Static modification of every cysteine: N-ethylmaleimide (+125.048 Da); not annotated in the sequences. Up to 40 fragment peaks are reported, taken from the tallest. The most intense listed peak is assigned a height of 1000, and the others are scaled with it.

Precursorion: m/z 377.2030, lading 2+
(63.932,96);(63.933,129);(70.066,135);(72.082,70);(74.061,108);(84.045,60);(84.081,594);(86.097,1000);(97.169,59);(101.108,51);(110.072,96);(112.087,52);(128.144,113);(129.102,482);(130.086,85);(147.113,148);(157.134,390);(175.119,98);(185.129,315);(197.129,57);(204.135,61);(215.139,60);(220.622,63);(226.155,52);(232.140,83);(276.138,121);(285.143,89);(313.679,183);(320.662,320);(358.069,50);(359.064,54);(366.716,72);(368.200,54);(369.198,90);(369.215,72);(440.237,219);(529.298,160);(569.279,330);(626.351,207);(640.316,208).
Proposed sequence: LAEAHGR
Confidence in the match: 0.99
Formula: C31H52N12O10 | Monoisotopic mass: 752.3929 Da | Share of listed intensity explained: 54% | Bonds covered: 6 of 6 | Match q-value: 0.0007 | Protein match: Disco-interacting protein 2 (DIP2, Q9W0S9) | Protein's organism: Drosophila melanogaster | Precursor neutral mass: 752.391 Da | Order not fixed by the main ion series: none
Matched peaks:
(63.932,96) <?>;(63.933,129) <?>;(70.066,135) <?>;(72.082,70) <?>;(74.061,108) <?>;(84.045,60) <immonium E-H2O>;(84.081,594) <?>;(86.097,1000) <immonium L/I>;(97.169,59) <?>;(101.108,51) <?>;(110.072,96) <immonium H>;(112.087,52) <immonium R-NH3>;(128.144,113) <?>;(129.102,482) <?>;(130.086,85) <?>;(147.113,148) <?>;(157.134,390) <a2>;(175.119,98) <y1>;(185.129,315) <b2>;(197.129,57) <?>;(204.135,61) <?>;(215.139,60) <?>;(220.622,63) <y4++>;(226.155,52) <?>;(232.140,83) <y2>;(276.138,121) <y5-H2O++>;(285.143,89) <y5++>;(313.679,183) <?>;(320.662,320) <y6++>;(358.069,50) <?>;(359.064,54) <?>;(366.716,72) <?>;(368.200,54) <p-H2O++>;(369.198,90) <y3>;(369.215,72) <?>;(440.237,219) <y4>;(529.298,160) <?>;(569.279,330) <y5>;(626.351,207) <?>;(640.316,208) <y6>.

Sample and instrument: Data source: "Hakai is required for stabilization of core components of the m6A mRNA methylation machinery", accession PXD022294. The sample originates from Drosophila melanogaster. Sample conditions: strain: S2R+; material: cells; genotype: control knockdown (lacZ dsRNA). Digestion protease: trypsin. Instrument: Q Exactive Plus; fragmentation: HCD.